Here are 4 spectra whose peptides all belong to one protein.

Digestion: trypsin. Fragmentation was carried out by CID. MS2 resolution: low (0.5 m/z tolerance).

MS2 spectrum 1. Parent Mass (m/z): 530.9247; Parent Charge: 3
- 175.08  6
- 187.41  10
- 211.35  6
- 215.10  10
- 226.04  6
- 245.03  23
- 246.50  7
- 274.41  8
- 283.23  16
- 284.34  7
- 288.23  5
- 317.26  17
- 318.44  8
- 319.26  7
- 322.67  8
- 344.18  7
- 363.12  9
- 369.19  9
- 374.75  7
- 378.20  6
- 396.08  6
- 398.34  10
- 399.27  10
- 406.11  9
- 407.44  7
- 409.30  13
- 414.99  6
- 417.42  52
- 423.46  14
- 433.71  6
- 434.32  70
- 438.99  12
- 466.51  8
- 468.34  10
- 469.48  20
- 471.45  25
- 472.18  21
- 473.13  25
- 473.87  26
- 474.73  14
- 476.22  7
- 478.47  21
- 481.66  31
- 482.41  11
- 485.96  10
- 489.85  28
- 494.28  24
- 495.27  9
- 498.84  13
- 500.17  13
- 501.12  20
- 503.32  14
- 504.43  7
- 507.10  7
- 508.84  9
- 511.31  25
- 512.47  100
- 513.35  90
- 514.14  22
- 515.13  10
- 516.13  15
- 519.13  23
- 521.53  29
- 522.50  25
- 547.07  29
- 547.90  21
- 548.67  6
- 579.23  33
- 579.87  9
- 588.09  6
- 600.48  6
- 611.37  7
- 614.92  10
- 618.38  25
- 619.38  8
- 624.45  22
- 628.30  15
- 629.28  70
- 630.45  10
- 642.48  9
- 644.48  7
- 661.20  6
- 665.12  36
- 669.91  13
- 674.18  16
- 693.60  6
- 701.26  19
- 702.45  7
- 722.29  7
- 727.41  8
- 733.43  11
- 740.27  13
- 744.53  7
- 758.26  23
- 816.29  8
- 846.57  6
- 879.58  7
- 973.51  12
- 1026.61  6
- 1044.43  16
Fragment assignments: 175.08 y1, 434.32 y4, 547.07 y5, 618.38 y6, 417.42 y8++, 481.66 y9++, 624.45 y12++, 674.18 y13++, 245.03 b2, 344.18 b3, 516.13 b5, 629.28 b6, 758.26 b7, 423.46 b8++, 973.51 b9, 1044.43 b10, 579.23 b11++, 619.38 y6 isotope, 630.45 b6 isotope
Putative peptide: DEVTALESQALDGSR
Chance of being right: 0.99
Other candidates: nothing close

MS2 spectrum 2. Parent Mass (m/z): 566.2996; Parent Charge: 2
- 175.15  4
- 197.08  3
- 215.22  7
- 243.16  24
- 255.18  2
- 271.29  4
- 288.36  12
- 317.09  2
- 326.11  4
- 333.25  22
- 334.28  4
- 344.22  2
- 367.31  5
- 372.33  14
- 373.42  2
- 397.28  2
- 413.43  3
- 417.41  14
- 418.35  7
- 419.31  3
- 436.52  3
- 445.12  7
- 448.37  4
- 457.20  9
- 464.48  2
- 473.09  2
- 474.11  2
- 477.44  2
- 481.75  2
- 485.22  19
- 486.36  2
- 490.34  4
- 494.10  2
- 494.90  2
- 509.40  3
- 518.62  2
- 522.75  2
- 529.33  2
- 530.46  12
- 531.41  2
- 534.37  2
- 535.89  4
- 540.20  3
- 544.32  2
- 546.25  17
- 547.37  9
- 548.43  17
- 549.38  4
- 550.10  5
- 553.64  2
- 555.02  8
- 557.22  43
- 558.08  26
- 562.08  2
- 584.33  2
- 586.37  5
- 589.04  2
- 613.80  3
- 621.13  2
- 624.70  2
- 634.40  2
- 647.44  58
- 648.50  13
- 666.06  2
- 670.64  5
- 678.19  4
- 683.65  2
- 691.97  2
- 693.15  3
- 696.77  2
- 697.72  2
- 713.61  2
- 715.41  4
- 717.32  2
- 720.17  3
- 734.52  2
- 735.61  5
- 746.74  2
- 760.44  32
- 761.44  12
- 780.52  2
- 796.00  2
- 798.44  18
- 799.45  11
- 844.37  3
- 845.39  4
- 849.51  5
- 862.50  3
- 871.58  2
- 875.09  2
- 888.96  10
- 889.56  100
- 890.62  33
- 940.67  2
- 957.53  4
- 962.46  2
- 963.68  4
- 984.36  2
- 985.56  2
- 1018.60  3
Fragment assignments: 175.15 y1, 288.36 y2, 417.41 y3, 546.25 y4, 647.44 y5, 760.44 y6, 889.56 y7, 1018.60 y8, 243.16 b2, 372.33 b3, 485.22 b4, 586.37 b5, 715.41 b6, 844.37 b7, 957.53 b8, 271.29 y2-NH3, 529.33 y4-NH3, 215.22 a2, 557.22 p-H2O++, 373.42 b3 isotope, 486.36 b4 isotope, 648.50 y5 isotope, 761.44 y6 isotope, 890.62 y7 isotope
Putative peptide: LEEITEEIR
Chance of being right: 0.99
Other candidates: nothing close

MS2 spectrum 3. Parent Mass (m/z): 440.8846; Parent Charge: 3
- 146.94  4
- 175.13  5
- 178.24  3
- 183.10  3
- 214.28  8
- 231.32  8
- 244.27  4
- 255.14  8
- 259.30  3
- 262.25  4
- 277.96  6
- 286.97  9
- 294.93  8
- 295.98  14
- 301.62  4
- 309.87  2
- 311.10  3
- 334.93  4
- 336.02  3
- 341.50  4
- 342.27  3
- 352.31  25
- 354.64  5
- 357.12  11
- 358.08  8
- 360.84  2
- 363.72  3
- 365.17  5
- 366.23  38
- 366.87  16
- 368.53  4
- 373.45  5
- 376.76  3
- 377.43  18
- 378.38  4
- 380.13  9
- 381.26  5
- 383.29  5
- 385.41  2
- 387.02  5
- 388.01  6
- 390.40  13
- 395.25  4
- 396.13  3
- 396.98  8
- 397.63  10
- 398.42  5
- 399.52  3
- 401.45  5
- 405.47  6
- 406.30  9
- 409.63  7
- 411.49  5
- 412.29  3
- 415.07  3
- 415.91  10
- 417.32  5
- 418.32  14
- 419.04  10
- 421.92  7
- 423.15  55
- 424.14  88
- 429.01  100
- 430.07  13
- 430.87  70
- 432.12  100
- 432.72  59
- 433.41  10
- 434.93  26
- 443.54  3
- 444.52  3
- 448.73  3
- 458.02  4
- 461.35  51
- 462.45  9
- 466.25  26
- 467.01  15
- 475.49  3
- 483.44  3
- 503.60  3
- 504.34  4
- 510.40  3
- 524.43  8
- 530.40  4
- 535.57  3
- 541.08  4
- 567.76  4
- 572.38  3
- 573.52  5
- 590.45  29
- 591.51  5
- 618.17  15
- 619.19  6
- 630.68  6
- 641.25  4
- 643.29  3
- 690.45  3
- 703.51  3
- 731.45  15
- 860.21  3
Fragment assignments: 175.13 y1, 262.25 y2, 390.40 y3, 461.35 y4, 590.45 y5, 295.98 y5++, 703.51 y6, 352.31 y6++, 432.12 b3, 618.17 b5, 731.45 b6, 366.23 b6++, 430.87 b7++, 466.25 b8++, 434.93 p-H2O+++, 462.45 y4 isotope, 591.51 y5 isotope, 619.19 b5 isotope
Putative peptide: M(+15.99)RQDALEAQSR
Chance of being right: 0.99
Other candidates: nothing close

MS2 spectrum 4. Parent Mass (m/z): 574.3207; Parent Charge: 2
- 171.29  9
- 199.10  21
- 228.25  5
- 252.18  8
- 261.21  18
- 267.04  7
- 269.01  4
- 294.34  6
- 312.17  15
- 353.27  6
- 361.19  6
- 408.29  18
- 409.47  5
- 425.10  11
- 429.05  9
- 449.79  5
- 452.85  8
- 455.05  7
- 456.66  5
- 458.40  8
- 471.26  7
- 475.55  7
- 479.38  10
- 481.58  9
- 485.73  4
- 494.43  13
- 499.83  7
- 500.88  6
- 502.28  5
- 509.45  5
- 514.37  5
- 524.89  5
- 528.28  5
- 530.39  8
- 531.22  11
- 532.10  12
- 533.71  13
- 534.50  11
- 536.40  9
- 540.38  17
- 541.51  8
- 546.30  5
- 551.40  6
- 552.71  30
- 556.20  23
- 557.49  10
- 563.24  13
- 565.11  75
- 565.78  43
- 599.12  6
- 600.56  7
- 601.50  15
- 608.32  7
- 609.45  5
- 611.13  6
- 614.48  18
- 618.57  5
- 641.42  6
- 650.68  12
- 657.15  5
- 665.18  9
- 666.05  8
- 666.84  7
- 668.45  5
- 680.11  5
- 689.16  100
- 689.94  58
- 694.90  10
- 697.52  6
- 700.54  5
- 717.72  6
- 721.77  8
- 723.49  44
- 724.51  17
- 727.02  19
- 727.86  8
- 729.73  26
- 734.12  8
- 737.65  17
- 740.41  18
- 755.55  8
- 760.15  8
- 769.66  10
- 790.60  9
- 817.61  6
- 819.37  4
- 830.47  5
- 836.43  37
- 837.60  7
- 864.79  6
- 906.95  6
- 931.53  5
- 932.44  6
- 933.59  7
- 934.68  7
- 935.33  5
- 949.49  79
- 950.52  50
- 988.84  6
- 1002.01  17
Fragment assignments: 261.21 y2, 408.29 y3, 479.38 y4, 608.32 y5, 723.49 y6, 836.43 y7, 949.49 y8, 199.10 b2, 312.17 b3, 540.38 b5, 740.41 b7, 819.37 y7-NH3, 931.53 y8-H2O, 294.34 b3-H2O, 171.29 a2, 641.42 a6, 565.11 p-H2O++, 409.47 y3 isotope, 541.51 b5 isotope, 724.51 y6 isotope, 837.60 y7 isotope, 950.52 y8 isotope
Putative peptide: VVILDEAFNK
Chance of being right: 0.99
Other candidates: nothing close

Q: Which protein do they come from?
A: Uncharacterized protein YPO0396 (SAMN02745229_04020, A0A1M6G3Y7, Butyrivibrio fibrisolvens).

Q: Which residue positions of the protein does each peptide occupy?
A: LEEITEEIR (715-723), DEVTALESQALDGSR (748-762), MRQDALEAQSR (798-808), VVILDEAFNK (1045-1054).

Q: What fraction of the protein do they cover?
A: In residues: 45 of 1122, or 4%.